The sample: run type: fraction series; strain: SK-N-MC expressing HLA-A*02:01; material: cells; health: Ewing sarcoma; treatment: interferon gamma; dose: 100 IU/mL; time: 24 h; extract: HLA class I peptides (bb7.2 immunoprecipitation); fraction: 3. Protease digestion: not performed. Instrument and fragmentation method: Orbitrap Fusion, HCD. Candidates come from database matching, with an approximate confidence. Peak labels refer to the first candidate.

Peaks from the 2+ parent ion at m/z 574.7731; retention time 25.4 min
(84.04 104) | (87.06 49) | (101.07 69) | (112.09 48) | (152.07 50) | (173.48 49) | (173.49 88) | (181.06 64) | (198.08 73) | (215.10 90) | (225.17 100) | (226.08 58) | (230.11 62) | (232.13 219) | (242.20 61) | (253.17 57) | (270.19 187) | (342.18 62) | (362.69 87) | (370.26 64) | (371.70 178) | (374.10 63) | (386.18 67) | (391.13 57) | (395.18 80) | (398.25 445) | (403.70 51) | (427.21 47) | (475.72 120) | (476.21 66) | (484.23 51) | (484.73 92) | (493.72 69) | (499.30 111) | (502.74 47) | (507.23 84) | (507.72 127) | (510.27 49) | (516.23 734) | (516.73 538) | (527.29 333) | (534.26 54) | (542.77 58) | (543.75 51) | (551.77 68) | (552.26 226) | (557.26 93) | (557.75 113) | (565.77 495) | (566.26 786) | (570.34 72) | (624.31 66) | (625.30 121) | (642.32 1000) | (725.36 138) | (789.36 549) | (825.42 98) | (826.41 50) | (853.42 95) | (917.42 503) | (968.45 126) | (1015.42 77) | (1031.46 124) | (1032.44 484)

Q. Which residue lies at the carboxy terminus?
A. V, that is, valine.

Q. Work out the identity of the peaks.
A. y2+ 232.13 | y4+ 507.23 | b2+ 270.19 | b3+ 398.25 | b4+ 527.29 | b5+ 642.32 | b6+ 789.36 | b6++ 395.18 | b7+ 917.42 | b8+ 1031.46 | b8++ 516.23 | y2-NH3+ 215.10 | y3-H2O+ 342.18 | b2-NH3+ 253.17 | b4-NH3+ 510.27 | b5-H2O+ 624.31 | b5-NH3+ 625.30 | b6-CH4SO+ 725.36 | b6-H2O++ 386.18 | b7-CH4SO+ 853.42 | b8-NH3++ 507.72 | a2+ 242.20 | a3+ 370.26 | a4+ 499.30 | prec-CH4SO++ 542.77 | prec-H2O++ 565.77 | prec-NH3++ 566.26 | int. DM(ox)Q 391.13 | imm E-H2O 84.04 | imm N 87.06 | imm Q 101.07 | imm R-NH3 112.09

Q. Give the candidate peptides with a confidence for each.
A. RLQEDM(ox)QNV (0.99)

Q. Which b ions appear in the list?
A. b2, b3, b4, b5, b6, b7 and b8.

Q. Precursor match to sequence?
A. That is an error of +2.2 ppm, since the calculated m/z is 574.7719.

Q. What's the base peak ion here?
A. m/z 642.32 is assigned as b5+, that is, the first 5 residues (RLQED), charge 1+.

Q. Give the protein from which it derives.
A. Acyl-CoA-binding domain-containing protein 5 (ACBD5, Q5T8D3), residues 455 to 463.